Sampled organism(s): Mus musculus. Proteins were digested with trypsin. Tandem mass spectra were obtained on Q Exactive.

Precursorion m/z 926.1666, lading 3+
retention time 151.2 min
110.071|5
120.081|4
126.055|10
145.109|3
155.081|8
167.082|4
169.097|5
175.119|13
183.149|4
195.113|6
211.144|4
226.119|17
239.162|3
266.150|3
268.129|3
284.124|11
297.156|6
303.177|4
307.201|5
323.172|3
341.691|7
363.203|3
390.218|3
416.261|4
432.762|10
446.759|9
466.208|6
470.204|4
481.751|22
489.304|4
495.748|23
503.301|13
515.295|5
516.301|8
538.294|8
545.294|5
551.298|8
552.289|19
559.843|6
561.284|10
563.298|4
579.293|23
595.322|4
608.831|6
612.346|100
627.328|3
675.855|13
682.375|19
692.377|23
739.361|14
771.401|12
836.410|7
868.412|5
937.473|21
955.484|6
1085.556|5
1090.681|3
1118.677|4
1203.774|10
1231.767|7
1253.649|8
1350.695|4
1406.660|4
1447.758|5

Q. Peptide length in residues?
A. It has 25 residues.

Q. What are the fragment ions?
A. 175.119 y1 +R | 515.295 y5 | 612.346 y6 +P | 1085.556 y11 | 1253.649 y13 +PA | 627.328 y13^2+ | 1350.695 y14 +P | 675.855 y14^2+ | 1447.758 y15 +P | 516.301 b3 +(+144.10)-SRQ | 495.748 b7^2+ | 552.289 b8^2+ +L | 608.831 b9^2+ +L | 595.322 y6-NH3 | 682.375 b5-H3PO4 | 341.691 b5-H3PO4^2+ | 390.218 b6-H3PO4^2+ | 446.759 b7-H3PO4^2+ | 503.301 b8-H3PO4^2+ | 1118.677 b9-H3PO4 | 559.843 b9-H3PO4^2+ | 1231.767 b10-H3PO4 | 155.081 internal PG | 169.097 internal PA | 183.149 internal PL-CO | 195.113 internal PP | 211.144 internal PL | 226.119 internal QP | 266.150 internal PPA | 323.172 internal PPAG | 363.203 internal PPPA | 145.109 whole tag

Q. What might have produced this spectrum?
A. (+144.10)-SRQPS(+79.97)PLLLLPPPAGLTSDPGPSVR 0.98

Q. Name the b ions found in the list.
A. b3, b7, b8 and b9.

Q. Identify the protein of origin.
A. Protein capicua homolog (Cic, Q924A2), residues 774 to 798.

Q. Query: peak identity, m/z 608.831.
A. m/z 608.831 is assigned as b9^2+, that is, the first 9 residues (SRQPSPLLL), charge 2+.